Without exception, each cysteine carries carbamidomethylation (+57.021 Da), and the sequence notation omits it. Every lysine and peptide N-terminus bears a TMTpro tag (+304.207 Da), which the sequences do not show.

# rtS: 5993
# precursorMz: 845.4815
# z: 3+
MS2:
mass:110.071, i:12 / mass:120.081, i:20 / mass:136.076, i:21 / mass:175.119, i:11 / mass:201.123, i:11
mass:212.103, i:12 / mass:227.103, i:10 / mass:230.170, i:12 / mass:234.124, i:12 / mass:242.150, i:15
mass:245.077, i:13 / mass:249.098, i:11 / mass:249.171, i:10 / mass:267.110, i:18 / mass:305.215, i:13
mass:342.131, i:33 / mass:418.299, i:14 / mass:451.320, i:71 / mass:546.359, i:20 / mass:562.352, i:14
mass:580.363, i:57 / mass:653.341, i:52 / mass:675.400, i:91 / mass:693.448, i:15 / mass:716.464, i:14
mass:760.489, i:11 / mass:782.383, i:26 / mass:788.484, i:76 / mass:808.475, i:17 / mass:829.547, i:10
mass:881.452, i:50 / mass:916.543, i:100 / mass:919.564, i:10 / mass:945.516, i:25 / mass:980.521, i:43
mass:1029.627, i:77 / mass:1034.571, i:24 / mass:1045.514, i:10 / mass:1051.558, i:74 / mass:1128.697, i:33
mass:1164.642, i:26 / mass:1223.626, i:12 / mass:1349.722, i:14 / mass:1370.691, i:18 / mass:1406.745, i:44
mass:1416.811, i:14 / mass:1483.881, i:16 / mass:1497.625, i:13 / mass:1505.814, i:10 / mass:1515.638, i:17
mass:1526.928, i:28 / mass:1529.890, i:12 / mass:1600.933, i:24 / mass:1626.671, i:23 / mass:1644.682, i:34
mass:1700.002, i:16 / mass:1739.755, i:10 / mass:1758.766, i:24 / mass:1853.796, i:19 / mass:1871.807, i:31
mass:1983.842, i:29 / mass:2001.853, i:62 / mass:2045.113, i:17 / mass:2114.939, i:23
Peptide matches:
1. LQEIQLVGGQLAVVEPYAFR: 99%
Chemical formula: C111[13C]7H189N27[15N]2O32
Monoisotopic mass: 2533.4229 Da
Error: -0.1 ppm
Explained intensity: 51%
Bonds covered: 15 of 19
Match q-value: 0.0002
Taxon: Rattus norvegicus
Precursor neutral mass: 2533.423 Da
Annotated peaks:
- 120.081: F immonium
- 136.076: Y immonium
- 175.119: y1
- 227.103: int EP
- 242.150: int IQ
- 305.215: whole tag
- 418.299: b1
- 546.359: b2
- 653.341: y5
- 675.400: b3
- 760.489: a4
- 782.383: y6
- 788.484: b4
- 881.452: y7
- 916.543: b5
- 980.521: y8
- 1029.627: b6
- 1051.558: y9
- 1128.697: b7
- 1164.642: y10
- 1349.722: y12
- 1406.745: y13
- 1483.881: b11
- 1505.814: y14

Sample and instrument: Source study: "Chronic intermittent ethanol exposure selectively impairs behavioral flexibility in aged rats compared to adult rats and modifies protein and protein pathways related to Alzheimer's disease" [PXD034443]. The sample was obtained from Rattus norvegicus. The sample: material: hippocampus; time: young adult (8 weeks old at start); tmt mix: ethanol gavage and water gavage rats; fraction: 10. The digesting enzyme was trypsin. Recorded on Q Exactive HF.